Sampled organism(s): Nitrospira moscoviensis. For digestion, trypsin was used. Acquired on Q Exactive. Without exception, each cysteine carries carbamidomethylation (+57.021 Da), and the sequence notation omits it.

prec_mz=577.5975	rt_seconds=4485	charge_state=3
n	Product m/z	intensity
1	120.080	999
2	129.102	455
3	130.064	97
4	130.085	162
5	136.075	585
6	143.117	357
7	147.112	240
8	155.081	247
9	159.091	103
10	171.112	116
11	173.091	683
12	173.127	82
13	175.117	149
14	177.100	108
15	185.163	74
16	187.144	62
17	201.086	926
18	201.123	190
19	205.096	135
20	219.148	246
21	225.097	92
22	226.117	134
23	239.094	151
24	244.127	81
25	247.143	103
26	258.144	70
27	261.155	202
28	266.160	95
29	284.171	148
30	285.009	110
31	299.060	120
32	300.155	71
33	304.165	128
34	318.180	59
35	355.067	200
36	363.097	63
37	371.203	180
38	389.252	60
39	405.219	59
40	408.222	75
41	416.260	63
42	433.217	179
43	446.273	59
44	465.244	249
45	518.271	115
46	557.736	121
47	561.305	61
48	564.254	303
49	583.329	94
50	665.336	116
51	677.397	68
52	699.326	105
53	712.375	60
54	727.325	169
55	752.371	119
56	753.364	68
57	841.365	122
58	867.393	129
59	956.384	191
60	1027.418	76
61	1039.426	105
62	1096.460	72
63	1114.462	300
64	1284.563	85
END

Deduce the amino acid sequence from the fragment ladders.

The 3+ precursor ion, m/z 577.5975, has neutral mass 1729.771 Da.

y series (read from the C-terminus; start 19.018, water plus a proton):
y1 147.112: +128.094 = K
y2 284.171: +137.059 = H
y3 371.203: +87.032 = S
y4 518.271: +147.068 = F
y5 665.336: +147.065 = F
y6 752.371: +87.035 = S
y7 867.393: +115.022 = D
y8 1027.418: +160.025 = C(+57.02)
y9 1114.462: +87.044 = S
y11 1284.563: +170.101 = possibly A + V, or G + L/I
From the final y ion to the whole peptide (MH+): 446.21 = a stretch that the mass alone does not identify

The b ladder begins at 1.007 (a proton) and is read from the N-terminus:
b2 201.086: +200.079 = possibly A + E
b3 300.155: +99.069 = V

Between the cleavages of b 300.155 and y 1284.563, by the precursor mass: 147.07 = F

Reading, N- to C-terminus: <200.079>VF<170.101>SCDSFFSHK (unresolved stretches are given as masses).

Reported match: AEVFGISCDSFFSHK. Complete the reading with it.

AE accounts for the 200.079 gap (calc. 200.080).
GI accounts for the 170.101 gap (calc. 170.106).
Whole peptide: calculated 1729.777 Da, measured 1729.771.

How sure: 99%
Ions assigned: 120.080 [imm(F)], 201.086 [b2], 173.091 [a2], 129.102 [y1-H2O], 143.117 [internal GI-CO], 1114.462 [y9], 219.148 [internal VF-CO], 147.112 [y1], 201.123 [internal IS], 371.203 [y3], 130.085 [y1-NH3], 284.171 [y2], 205.096 [internal FG], 867.393 [y7], 304.165 [internal VFG], 557.736 [y9^2+], 752.371 [y6], 665.336 [y5], 171.112 [internal GI], 518.271 [y4], 177.100 [y3-H2O^2+], 247.143 [internal VF], 266.160 [y2-H2O], 225.097 [internal SH], 1284.563 [y11], 173.127 [internal IS-CO], 1027.418 [y8], 300.155 [b3], 258.144 [internal GIS], 363.097 [internal SCD], 318.180 [internal FGI]